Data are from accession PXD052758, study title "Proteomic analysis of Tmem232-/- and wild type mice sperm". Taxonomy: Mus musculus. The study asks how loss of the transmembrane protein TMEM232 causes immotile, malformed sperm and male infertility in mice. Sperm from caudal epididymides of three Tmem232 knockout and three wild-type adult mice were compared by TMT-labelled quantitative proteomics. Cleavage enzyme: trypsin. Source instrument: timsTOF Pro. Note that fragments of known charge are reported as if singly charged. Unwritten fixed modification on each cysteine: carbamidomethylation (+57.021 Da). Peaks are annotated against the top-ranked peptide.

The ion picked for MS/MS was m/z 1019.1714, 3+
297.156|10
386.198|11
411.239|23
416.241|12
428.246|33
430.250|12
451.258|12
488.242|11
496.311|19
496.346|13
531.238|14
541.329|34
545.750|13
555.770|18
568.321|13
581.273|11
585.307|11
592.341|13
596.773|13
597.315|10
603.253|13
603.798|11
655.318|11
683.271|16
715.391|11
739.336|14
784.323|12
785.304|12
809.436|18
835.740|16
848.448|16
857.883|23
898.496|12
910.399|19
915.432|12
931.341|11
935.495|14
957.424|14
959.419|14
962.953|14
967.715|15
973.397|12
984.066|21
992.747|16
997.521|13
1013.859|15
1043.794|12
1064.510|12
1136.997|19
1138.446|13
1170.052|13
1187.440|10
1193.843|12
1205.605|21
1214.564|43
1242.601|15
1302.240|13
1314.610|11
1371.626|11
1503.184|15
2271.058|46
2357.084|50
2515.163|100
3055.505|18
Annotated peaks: 386.198 internal NLSA | 428.246 b4 | 541.329 b5 | 957.424 y17^2+ | 1170.052 y22-18^2+ | 1214.564 y23^2+ | 1314.610 y25^2+ | 1371.626 y26^2+ | 2357.084 y22 | 2515.163 y24
Candidate: TVLNLSASGSVISLSGSNPM(ox)HDASMWHLK (confidence 40%) / TVLNLSASGSVISLSGSNPMHDASM(ox)WHLK (confidence 20%)
The site of the modification is ambiguous.
Observed mass: 3054.492 Da